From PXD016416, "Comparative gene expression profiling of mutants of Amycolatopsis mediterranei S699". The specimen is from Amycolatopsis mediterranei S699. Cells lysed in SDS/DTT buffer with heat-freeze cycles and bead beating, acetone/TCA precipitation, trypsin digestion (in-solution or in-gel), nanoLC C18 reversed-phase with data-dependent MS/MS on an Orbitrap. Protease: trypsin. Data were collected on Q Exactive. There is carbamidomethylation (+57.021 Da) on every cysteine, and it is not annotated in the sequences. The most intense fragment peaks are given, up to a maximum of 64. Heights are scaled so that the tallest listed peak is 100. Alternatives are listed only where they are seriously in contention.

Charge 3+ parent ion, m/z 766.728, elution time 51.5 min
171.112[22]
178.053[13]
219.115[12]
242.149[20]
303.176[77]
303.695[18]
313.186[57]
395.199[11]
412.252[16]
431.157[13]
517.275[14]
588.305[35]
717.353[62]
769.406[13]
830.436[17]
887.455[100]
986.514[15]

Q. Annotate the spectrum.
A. 303.176 y2 +QR; 517.275 y4 +VD; 588.305 y5 +A; 717.353 y6 +E; 830.436 y7 +I; 887.455 y8 +G; 986.514 y9 +V; 171.112 b2 +AV; 242.149 b3 +A; 313.186 b4 +A; 412.252 b5 +V; 769.406 b8 +LDE; 431.157 int GPEM[Oxidation]

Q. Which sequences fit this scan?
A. AVAAVLDEIGPEM[Oxidation]VGIEAVDQR (prob. 0.99)

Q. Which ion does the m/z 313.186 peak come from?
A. mz=313.186; ion=b4; description=the first 4 residues (AVAA), charge 1+